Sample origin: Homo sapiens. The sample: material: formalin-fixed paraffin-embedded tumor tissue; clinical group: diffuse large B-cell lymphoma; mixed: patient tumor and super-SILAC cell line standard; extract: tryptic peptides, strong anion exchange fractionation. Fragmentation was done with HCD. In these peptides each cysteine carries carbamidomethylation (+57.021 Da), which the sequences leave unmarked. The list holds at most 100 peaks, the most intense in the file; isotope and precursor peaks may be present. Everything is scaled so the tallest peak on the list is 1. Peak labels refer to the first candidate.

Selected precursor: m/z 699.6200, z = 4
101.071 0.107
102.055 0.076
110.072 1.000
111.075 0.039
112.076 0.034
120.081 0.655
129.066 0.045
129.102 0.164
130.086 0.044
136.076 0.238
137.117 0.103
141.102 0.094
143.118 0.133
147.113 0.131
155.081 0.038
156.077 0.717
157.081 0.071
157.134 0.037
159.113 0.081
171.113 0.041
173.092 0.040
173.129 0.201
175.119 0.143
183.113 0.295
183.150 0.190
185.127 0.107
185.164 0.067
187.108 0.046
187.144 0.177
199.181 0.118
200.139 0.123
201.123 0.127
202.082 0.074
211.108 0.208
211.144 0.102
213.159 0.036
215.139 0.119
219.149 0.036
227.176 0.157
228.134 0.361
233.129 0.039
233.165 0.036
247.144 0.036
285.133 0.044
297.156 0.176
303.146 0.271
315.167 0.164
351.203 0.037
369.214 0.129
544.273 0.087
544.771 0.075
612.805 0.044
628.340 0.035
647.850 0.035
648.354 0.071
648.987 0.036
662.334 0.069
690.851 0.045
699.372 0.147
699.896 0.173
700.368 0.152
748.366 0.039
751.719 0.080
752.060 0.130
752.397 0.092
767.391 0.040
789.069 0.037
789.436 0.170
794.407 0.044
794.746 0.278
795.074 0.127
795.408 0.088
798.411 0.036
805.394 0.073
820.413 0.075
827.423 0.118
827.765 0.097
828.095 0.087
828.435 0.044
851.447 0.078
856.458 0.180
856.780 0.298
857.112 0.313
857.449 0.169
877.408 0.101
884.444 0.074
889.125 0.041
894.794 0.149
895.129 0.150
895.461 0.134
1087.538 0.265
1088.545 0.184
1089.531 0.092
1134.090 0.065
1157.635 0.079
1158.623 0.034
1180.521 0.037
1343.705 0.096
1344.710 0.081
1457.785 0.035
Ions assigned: 101.071 (imm(Q)) | 102.055 (imm(E)) | 110.072 (imm(H)) | 111.075 (imm(H) isotope) | 120.081 (imm(F)) | 156.077 (y1) | 157.081 (y1 isotope) | 159.113 (int SV-CO) | 173.129 (int TV-CO) | 183.113 (int TV-H2O) | 183.150 (int PL-CO) | 185.164 (int LV-CO) | 187.108 (int SV) | 200.139 (a2) | 201.123 (int TV) | 202.082 (int NS) | 211.108 (b2-NH3) | 211.144 (int PL) | 213.159 (int LV) | 219.149 (int VF-CO) | 228.134 (b2) | 247.144 (int VF) | 285.133 (y2-H2O) | 297.156 (b3-H2O) | 303.146 (y2) | 315.167 (b3) | 544.273 (y10 2+) | 544.771 (y10 2+ isotope) | 612.805 (y11 2+) | 662.334 (y12 2+) | 699.372 (p 4+) | 748.366 (y7) | 751.719 (y20 3+) | 794.407 (y21 3+) | 794.746 (y21 3+ isotope) | 795.074 (y21 3+ 2nd isotope) | 795.408 (y21 3+ 3rd isotope) | 798.411 (b22 3+) | 827.423 (y22 3+) | 856.458 (y23 3+) | 877.408 (y8) | 1087.538 (y10) | 1088.545 (y10 isotope)
Top hit: LNSVQSSERPLFLVHPIEGSTTVFH as its M+1 isotope [90%]
Modified residues: none
Calculated mass: 2793.4450 Da
Share of listed intensity explained: 57%
Cleavages seen: 12 of 24
Protein match: Fatty acid synthase (FASN, P49327)
Organism: Homo sapiens
Observed mass: 2794.451 Da (M+1 peak)
Order not fixed by the main ion series: L1-N2, S6-L13, P16-I17, G19-T22